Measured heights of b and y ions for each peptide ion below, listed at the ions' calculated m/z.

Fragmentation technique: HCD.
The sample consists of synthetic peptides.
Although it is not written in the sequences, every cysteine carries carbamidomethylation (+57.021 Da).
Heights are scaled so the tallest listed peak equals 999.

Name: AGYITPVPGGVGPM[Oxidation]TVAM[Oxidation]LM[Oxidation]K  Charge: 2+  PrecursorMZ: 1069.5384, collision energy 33
[
  129.066 [29] b2
  147.113 [133] y1
  292.129 [999] b3
  294.148 [115] y2
  405.213 [195] b4
  407.232 [87] y3
  506.261 [366] b5
  554.268 [85] y4
  563.769 [33] y10 2+
  603.314 [107] b6
  613.303 [30] y11 2+
  625.305 [230] y5
  702.382 [123] b7
  718.851 [593] y14 2+
  724.373 [76] y6
  768.385 [46] y15 2+
  816.912 [42] y16 2+
  825.421 [143] y7
  1005.509 [179] y19 2+
  1069.509 [95] y9
  1126.531 [224] y10
  1225.599 [40] y11
  1282.620 [57] y12
  1339.642 [85] y13
  1436.695 [507] y14
  1632.816 [138] y16
]

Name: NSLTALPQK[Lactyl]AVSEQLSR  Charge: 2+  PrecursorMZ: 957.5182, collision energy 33
[
  175.119 [350] y1
  202.082 [73] b2
  262.151 [82] y2
  315.166 [84] b3
  416.214 [71] b4
  657.854 [87] y11 2+
  719.368 [92] y6
  818.437 [80] y7
  1314.701 [999] y11
  1427.785 [112] y12
  1498.822 [72] y13
]

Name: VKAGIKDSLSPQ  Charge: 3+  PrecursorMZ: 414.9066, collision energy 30
[
  147.076 [500] y1
  228.171 [220] b2
  244.129 [999] y2
  299.208 [60] b3
  331.161 [100] y3
  400.237 [40] b8 2+
  444.245 [50] y4
  456.779 [50] b9 2+
  469.313 [80] b5
  500.295 [120] b10 2+
  531.277 [120] y5
  548.822 [20] b11 2+
  597.408 [20] b6
  712.435 [10] b7
  799.467 [50] b8
  887.483 [30] y8
  912.551 [30] b9
  999.583 [50] b10
]

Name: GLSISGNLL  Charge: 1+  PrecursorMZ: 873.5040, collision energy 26
[
  171.113 [30] b2
  245.186 [50] y2
  258.145 [180] b3
  359.229 [50] y3
  371.229 [80] b4
  416.250 [50] y4
  458.261 [210] b5
  503.282 [500] y5
  515.282 [60] b6
  616.366 [230] y6
  629.325 [310] b7
  703.398 [220] y7
  742.409 [999] b8
]

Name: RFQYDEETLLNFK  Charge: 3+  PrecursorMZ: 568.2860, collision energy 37
[
  147.113 [230] y1
  216.621 [30] b3 2+
  261.158 [20] y4 2+
  294.181 [500] y2
  304.177 [250] b2
  317.700 [10] y5 2+
  408.224 [529] y3
  432.235 [849] b3
  521.308 [629] y4
  595.299 [300] b4
  634.392 [300] y5
  710.326 [999] b5
  735.440 [290] y6
  839.368 [460] b6
  864.483 [70] y7
  968.411 [200] b7
  993.525 [30] y8
  1069.458 [60] b8
  1182.543 [10] b9
]

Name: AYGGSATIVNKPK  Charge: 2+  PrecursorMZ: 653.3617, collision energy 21
[
  235.108 [260] b2
  244.166 [260] y2
  292.129 [50] b3
  349.151 [90] b4
  372.261 [100] y3
  436.183 [90] b5
  486.303 [210] y4
  507.220 [110] b6
  507.801 [180] y10 2+
  536.311 [999] y11 2+
  585.372 [300] y5
  608.267 [90] b7
  617.843 [270] y12 2+
  698.456 [210] y6
  721.352 [90] b8
  799.504 [270] y7
  820.420 [100] b9
  870.541 [250] y8
  934.463 [70] b10
  957.573 [120] y9
  1062.558 [110] b11
  1071.616 [669] y11
]

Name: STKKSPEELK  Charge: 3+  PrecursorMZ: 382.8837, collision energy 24
[
  147.113 [250] y1
  189.087 [270] b2
  223.142 [20] b4 2+
  260.197 [480] y2
  266.658 [130] b5 2+
  308.171 [629] y5 2+
  315.184 [40] b6 2+
  317.182 [40] b3
  351.687 [110] y6 2+
  379.706 [80] b7 2+
  389.239 [110] y3
  415.735 [130] y7 2+
  444.227 [579] b8 2+
  445.277 [210] b4
  479.782 [999] y8 2+
  500.769 [360] b9 2+
  518.282 [150] y4
  530.306 [300] y9 2+
  532.309 [180] b5
  615.335 [370] y5
  702.367 [190] y6
  830.462 [130] y7
  887.447 [80] b8
]